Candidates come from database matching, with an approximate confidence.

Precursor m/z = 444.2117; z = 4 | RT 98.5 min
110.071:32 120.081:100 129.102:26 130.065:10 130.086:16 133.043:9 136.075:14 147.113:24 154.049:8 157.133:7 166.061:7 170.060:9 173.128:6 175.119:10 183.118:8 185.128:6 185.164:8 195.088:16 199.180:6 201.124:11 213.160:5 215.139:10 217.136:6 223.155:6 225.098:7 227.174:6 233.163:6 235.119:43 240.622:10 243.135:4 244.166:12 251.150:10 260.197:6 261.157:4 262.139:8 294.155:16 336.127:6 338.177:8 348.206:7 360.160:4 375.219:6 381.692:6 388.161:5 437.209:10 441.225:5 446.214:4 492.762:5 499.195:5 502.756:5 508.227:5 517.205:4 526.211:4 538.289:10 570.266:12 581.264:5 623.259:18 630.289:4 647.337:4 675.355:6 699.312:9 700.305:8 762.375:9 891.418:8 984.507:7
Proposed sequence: PHLC[Carbamidomethyl]DFLESHYLDK
Match probability: 99%
Other contenders: n/a
PTMs: carbamidomethylation on C4 | Error: -0.9 ppm | Explained intensity: 65% | Bonds covered: 12 of 13 | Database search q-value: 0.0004 | Cleavage: one end was not made by the enzyme | Residues the ladder does not order: P1-H2
Fragment ions: immonium F = 120.08; b2 = 235.12; immonium H = 110.07; y1-H2O = 129.10; y1 = 147.11; b5 = 623.26; y1-NH3 = 130.09; immonium Y = 136.08; int(LE-CO) = 215.14; y7-H2O 2+ = 437.21; y4 = 538.29; int(HL) = 251.15; y6 = 762.38; immonium C(cam) = 133.04; y2 = 262.14; b11 2+ = 700.31; y5 2+ = 338.18; y7 = 891.42; b3 = 348.21; int(SH) = 225.10; y6 2+ = 381.69; y3 = 375.22; y5 = 675.36; int(HL-CO) = 223.16; int(FL-CO) = 233.16; y8 2+ = 502.76; b4 = 508.23; int(SHY) = 388.16; int(LE) = 243.14; y7 2+ = 446.21; int(HLC[Carbamidomethyl]D) = 526.21; int(FL) = 261.16; int(ESHY) = 517.21

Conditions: Species of origin: Mus musculus. Digestion: trypsin. Spectra were recorded on Orbitrap Exploris 480 using HCD fragmentation.